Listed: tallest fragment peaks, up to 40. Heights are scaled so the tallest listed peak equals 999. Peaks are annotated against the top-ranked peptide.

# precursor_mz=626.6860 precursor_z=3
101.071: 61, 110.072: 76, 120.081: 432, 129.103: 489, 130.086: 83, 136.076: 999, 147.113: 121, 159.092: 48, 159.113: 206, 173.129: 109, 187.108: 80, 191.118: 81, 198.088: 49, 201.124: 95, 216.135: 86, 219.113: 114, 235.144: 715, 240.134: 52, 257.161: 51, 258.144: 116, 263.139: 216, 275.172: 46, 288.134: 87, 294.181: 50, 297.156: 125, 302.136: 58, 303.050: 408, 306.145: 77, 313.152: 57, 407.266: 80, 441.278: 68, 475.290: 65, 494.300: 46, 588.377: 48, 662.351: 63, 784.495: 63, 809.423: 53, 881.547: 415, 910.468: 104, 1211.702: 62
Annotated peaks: immonium Q at 101.071, immonium F at 120.081, y1-H2O+ at 129.103, y1-NH3+ at 130.086, immonium Y at 136.076, y1+ at 147.113, internal SV-CO at 159.113, internal IS-CO at 173.129, internal SV at 187.108, internal FA-CO at 191.118, internal IS at 201.124, internal SK at 216.135, internal FA at 219.113, a2+ at 235.144, y2-H2O+ at 257.161, y2-NH3+ at 258.144, b2+ at 263.139, y2+ at 275.172, internal FAS-H2O at 288.134, internal PPV at 294.181, internal SVD at 302.136, internal FAS at 306.145, internal PPVI at 407.266, y8++ at 441.278, y4+ at 475.290, internal PPVIS at 494.300, y5+ at 588.377, y7+ at 784.495, y8+ at 881.547, y11+ at 1211.702
Peptide: YVFASVDSKPPVISLQK [high, 99%]
Formula: C88H140N20O25
Monoisotopic mass: 1877.0299 Da
Intensity explained: 83%
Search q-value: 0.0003
Taxon: Homo sapiens

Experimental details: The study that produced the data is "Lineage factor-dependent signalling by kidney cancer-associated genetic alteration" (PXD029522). The biological source of the sample is Homo sapiens. Digestion: trypsin. Fragmentation: HCD; instrument: Q Exactive.